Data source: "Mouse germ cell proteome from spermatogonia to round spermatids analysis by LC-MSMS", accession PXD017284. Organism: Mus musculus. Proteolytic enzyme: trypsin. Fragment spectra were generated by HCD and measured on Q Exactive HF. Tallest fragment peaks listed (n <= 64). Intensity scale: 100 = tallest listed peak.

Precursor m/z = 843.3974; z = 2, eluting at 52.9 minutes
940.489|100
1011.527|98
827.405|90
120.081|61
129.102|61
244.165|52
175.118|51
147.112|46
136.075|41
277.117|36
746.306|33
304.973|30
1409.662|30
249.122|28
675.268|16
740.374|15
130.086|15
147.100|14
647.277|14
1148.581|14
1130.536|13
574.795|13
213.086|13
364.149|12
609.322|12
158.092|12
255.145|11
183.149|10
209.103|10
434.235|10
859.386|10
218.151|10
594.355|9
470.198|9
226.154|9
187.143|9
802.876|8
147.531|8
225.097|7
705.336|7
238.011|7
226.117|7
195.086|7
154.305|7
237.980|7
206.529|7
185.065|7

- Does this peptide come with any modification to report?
  No modification to report.

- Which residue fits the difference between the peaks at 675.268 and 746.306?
  With a residue mass of 71.037, alanine (A) matches the gap of 71.038.

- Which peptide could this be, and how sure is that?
  FESSSHAISMSAYLR
Confidence: 0.99

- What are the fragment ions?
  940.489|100 y(8)
1011.527|98 y(9)
827.405|90 y(7)
120.081|61 imm. F
129.102|61 ?
244.165|52 ?
175.118|51 y(1)
147.112|46 ?
136.075|41 imm. Y
277.117|36 b(2)
746.306|33 b(7)
304.973|30 ?
1409.662|30 y(13)
249.122|28 a(2)
675.268|16 b(6)
740.374|15 y(6)
130.086|15 ?
147.100|14 ?
647.277|14 a(6)
1148.581|14 y(10)
1130.536|13 ?
574.795|13 y(10)++
213.086|13 ?
364.149|12 b(3)
609.322|12 ?
158.092|12 y(1)-NH3
255.145|11 ?
183.149|10 ?
209.103|10 HA internal
434.235|10 y(3)-NH3
859.386|10 b(8)
218.151|10 ?
594.355|9 ?
470.198|9 ?
226.154|9 ?
187.143|9 ?
802.876|8 ?
147.531|8 ?
225.097|7 SH internal
705.336|7 y(13)++
238.011|7 ?
226.117|7 ?
195.086|7 ?
154.305|7 ?
237.980|7 ?
206.529|7 ?
185.065|7 ?

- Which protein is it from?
  Exocyst complex component 4 (Exoc4, O35382), residues 445 to 459.

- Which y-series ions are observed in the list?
  y1, y6, y7, y8, y9, y10 and y13.